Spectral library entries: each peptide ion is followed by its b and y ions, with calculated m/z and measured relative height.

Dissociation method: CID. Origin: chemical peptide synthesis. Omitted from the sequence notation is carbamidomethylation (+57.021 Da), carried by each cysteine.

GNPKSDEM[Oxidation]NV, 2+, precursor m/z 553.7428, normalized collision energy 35
172.0717	4	b2
232.1292	4	y2
269.1244	1	b3
300.1428	1	b6^2
379.1646	4	y3
397.2194	4	b4
438.1818	3	b8^2
468.2106	100	y8^2
484.2514	3	b5
495.2033	54	b9^2
508.2072	5	y4
525.2321	1	y9^2
599.2784	6	b6
623.2341	1	y5
710.2662	7	y6
728.3210	5	b7
838.3611	1	y7
875.3564	19	b8
935.4139	23	y8
989.3993	3	b9

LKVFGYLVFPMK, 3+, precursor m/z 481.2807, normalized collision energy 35
139.5803	1	y2^2
147.1128	2	y1
171.1310	1	b3^2
188.1067	1	y3^2
242.1863	6	b2
261.6409	14	y4^2
273.1759	1	b5^2
278.1533	2	y2
311.1751	35	y5^2
341.2547	15	b3
354.7076	12	b6^2
367.7171	42	y6^2
375.2061	31	y3
411.2496	50	b7^2
449.2488	11	y7^2
460.7838	96	b8^2
488.3231	3	b4
522.2745	100	y4
534.3181	15	b9^2
545.3446	4	b5
551.2937	2	y9^2
582.8444	4	b10^2
600.8279	13	y10^2
621.3429	86	y5
648.3647	4	b11^2
664.8754	13	y11^2
708.4079	26	b6
734.4269	34	y6
821.4920	33	b7
897.4903	1	y7
920.5604	8	b8
954.5117	1	y8

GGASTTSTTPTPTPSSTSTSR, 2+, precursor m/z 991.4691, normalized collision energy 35
363.1987	1	y3
374.1670	1	b5
450.2307	2	y4
475.2147	1	b6
551.2784	2	y5
561.2753	1	y11^2
562.2467	1	b7
638.3104	2	y6
660.3255	1	y13^2
663.2944	1	b8
725.3424	1	y7
754.3654	1	y15^2
764.3421	6	b9
804.8892	3	y16^2
822.3952	30	y8
855.4130	1	y17^2
861.3948	1	b10
898.9291	3	y18^2
923.4429	1	y9
934.4476	1	y19^2
962.4425	6	b11
1020.4956	32	y10
1059.4952	1	b12
1121.5433	3	y11
1160.5430	9	b13
1218.5961	100	y12
1257.5957	1	b14
1319.6438	24	y13
1344.6278	1	b15
1420.6914	9	y14
1431.6598	1	b16
1507.7235	9	y15
1532.7075	2	b17
1608.7711	3	y16
1619.7395	1	b18
1709.8188	1	y17
1720.7872	1	b19
1796.8508	1	y18
1807.8192	1	b20

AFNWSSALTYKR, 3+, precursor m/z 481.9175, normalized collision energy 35
175.1190	1	y1
219.1128	7	b2
284.1661	1	y4^2
303.2139	1	y2
333.1557	2	b3
340.7081	1	y5^2
376.2267	1	y6^2
419.7427	2	y7^2
463.2587	11	y8^2
466.2773	1	y3
519.2350	1	b4
556.2984	19	y9^2
567.3250	1	y4
606.2671	1	b5
613.3198	100	y10^2
635.3168	1	b11^2
680.4090	1	y5
686.8541	4	y11^2
693.2991	1	b6
751.4461	1	y6
764.3362	1	b7
838.4781	1	y7
877.4203	1	b8
925.5101	1	y8

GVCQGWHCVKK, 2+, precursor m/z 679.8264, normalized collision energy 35
275.2078	5	y2
317.1278	4	b3
336.1865	1	y5^2
374.2762	4	y3
413.1767	1	b7^2
429.2262	1	y6^2
445.1864	1	b4
457.7369	1	y7^2
493.1920	1	b8^2
502.2079	1	b5
521.7662	1	y8^2
534.3068	17	y4
542.7262	1	b9^2
601.7815	41	y9^2
606.7737	5	b10^2
651.3157	3	y10^2
671.3657	100	y5
688.2872	1	b6
825.3461	14	b7
857.4451	6	y6
914.4665	20	y7
985.3767	6	b8
1042.5251	6	y8
1084.4452	28	b9
1202.5558	4	y9
1212.5400	12	b10

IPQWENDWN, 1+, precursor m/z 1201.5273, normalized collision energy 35
339.2027	1	b3
525.2820	15	b4
548.2100	1	y4
654.3246	27	b5
677.2526	2	y5
768.3675	16	b6
863.3318	16	y6
883.3945	100	b7
991.3904	10	y7
1069.4738	78	b8
1088.4432	36	y8

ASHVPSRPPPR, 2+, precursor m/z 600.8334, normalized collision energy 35
175.1190	3	y1
272.1717	4	y2
290.1479	1	b6^2
296.1353	79	b3
355.2088	1	y6^2
368.1985	4	b7^2
369.2245	3	y3
395.2037	54	b4
403.7352	15	y7^2
416.7249	2	b8^2
453.2694	15	y8^2
465.2512	6	b9^2
466.2773	95	y4
492.2565	2	b5
513.7776	10	b10^2
521.7989	38	y9^2
565.3149	8	y10^2
579.2885	11	b6
622.3784	3	y5
709.4104	3	y6
735.3896	60	b7
806.4631	100	y7
832.4424	2	b8
905.5316	10	y8
929.4952	2	b9
1026.5480	8	b10
1042.5905	1	y9

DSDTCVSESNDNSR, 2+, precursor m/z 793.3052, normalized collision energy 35
262.1510	2	y2
318.0932	1	b3
376.1939	5	y3
419.1409	8	b4
454.6888	1	y8^2
491.2209	7	y4
579.1715	8	b5
584.2384	1	y10^2
605.2638	16	y5
634.7622	8	y11^2
678.2399	40	b6
692.2757	52	y12^2
692.2958	52	y6
735.7917	2	y13^2
765.2720	12	b7
821.3384	21	y7
894.3146	18	b8
908.3704	100	y8
981.3466	7	b9
1007.4388	25	y9
1095.3895	4	b10
1167.4695	18	y10
1210.4165	5	b11
1268.5172	4	y11
1324.4594	3	b12
1383.5441	1	y12
1411.4915	2	b13

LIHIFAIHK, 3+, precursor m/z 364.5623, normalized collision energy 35
142.5895	1	y2^2
147.1128	5	y1
182.6208	1	b3^2
199.1315	47	y3^2
227.1754	16	b2
234.6501	4	y4^2
239.1628	2	b4^2
284.1717	6	y2
308.1843	6	y5^2
312.6970	9	b5^2
348.2156	5	b6^2
364.2343	1	b3
364.7263	1	y6^2
397.2558	14	y3
404.7576	1	b7^2
433.2558	100	y7^2
468.2929	23	y4
473.2871	6	b8^2
477.3184	5	b4
489.7978	56	y8^2
615.3613	10	y5
624.3868	4	b5
695.4239	6	b6
728.4454	2	y6
808.5080	2	b7

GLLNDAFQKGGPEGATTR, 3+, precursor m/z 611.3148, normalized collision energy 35
175.1190	1	y1
276.1666	2	y2
284.1969	9	b3
366.1878	31	y7^2
377.2143	5	y3
394.6985	8	y8^2
398.2398	4	b4
423.2092	2	y9^2
448.2514	5	y4
487.2567	21	y10^2
494.2665	1	b9^2
505.2729	24	y5
513.2667	10	b5
522.7773	2	b10^2
551.2860	39	y11^2
551.2880	39	b11^2
584.3038	7	b6
599.8144	9	b12^2
624.8202	38	y12^2
634.3155	5	y6
660.3387	42	y13^2
664.3357	9	b13^2
692.8464	4	b14^2
717.8522	40	y14^2
728.3650	3	b15^2
731.3682	23	y7
731.3723	23	b7
774.8737	100	y15^2
778.8888	1	b16^2
788.3897	4	y8
829.4127	1	b17^2
831.4157	62	y16^2
845.4112	7	y9
859.4308	4	b8
887.9578	1	y17^2
973.5061	2	y10
987.5258	2	b9
1044.5472	4	b10
1101.5647	12	y11
1101.5687	12	b11

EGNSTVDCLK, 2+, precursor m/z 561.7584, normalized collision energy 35
187.0713	1	b2
260.1969	2	y2
301.1143	1	b3
317.6651	1	y5^2
368.1889	1	y6^2
388.1463	2	b4
411.7049	1	y7^2
420.2275	9	y3
468.7264	3	y8^2
489.1940	2	b5
497.2371	1	y9^2
535.2545	100	y4
588.2624	1	b6
634.3229	35	y5
703.2893	2	b7
735.3705	20	y6
822.4026	8	y7
863.3199	1	b8
936.4455	2	y8
976.4041	1	b9
993.4670	1	y9

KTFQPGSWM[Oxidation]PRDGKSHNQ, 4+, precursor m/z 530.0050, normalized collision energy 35
189.1128	1	b3^2
205.1066	1	y5^3
224.1138	1	y6^3
230.1499	2	b2
243.1088	1	y4^2
253.1421	5	b4^2
261.1194	5	y2
262.4561	2	y7^3
301.6685	3	b5^2
307.1562	1	y5^2
314.4898	1	y8^3
330.1792	4	b6^2
335.6670	100	y6^2
346.8407	1	y9^3
373.6952	3	b7^2
377.2183	7	b3
393.1805	1	y7^2
395.8525	4	y10^3
398.1783	2	y3
444.8888	3	b11^3
457.8789	15	y11^3
466.7349	4	b8^2
471.2310	7	y8^2
483.2311	3	b12^3
485.2103	11	y4
486.8896	17	y12^3
502.2383	6	b13^3
505.2769	32	b4
519.7574	22	y9^2
538.2477	20	y14^3
540.2526	2	b9^2
573.9472	1	b15^3
588.7789	8	b10^2
593.2751	10	y10^2
602.3297	7	b5
613.3052	8	y5
619.6335	10	b16^3
657.6478	49	b17^3
663.6392	20	y17^3
666.8295	9	b11^2
670.3267	3	y6
686.3148	40	y11^2
724.3430	85	b12^2
729.8307	57	y12^2
746.3832	5	b7
752.8537	1	b13^2
758.3415	26	y13^2
785.3536	1	y7
806.8679	53	y14^2
860.4172	1	b15^2
870.8972	1	y15^2
932.4625	2	b8
941.4548	1	y8
944.4314	1	y16^2
985.9681	1	b17^2
994.9552	1	y17^2
1038.5076	1	y9
1079.4979	1	b9
1185.5430	1	y10

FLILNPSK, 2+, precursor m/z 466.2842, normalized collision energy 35
147.1128	1	y1
234.1448	5	y2
261.1598	44	b2
331.1976	5	y3
336.2080	3	y6^2
374.2438	13	b3
392.7500	1	y7^2
445.2405	11	y4
487.3279	3	b4
558.3246	36	y5
601.3708	2	b5
671.4086	100	y6
698.4236	1	b6
784.4927	3	y7
785.4556	1	b7

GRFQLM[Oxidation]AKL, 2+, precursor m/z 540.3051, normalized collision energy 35
214.1299	3	b2
245.1321	1	b4^2
260.1969	13	y2
296.1804	1	y5^2
301.6741	1	b5^2
331.2340	9	y3
360.2097	1	y6^2
361.1983	4	b3
375.1918	5	b6^2
410.7104	6	b7^2
433.7439	4	y7^2
474.7578	17	b8^2
478.2694	7	y4
489.2568	16	b4
511.7944	5	y8^2
591.3535	4	y5
602.3409	28	b5
719.4120	1	y6
749.3763	62	b6
820.4134	100	b7
866.4804	4	y7
948.5084	6	b8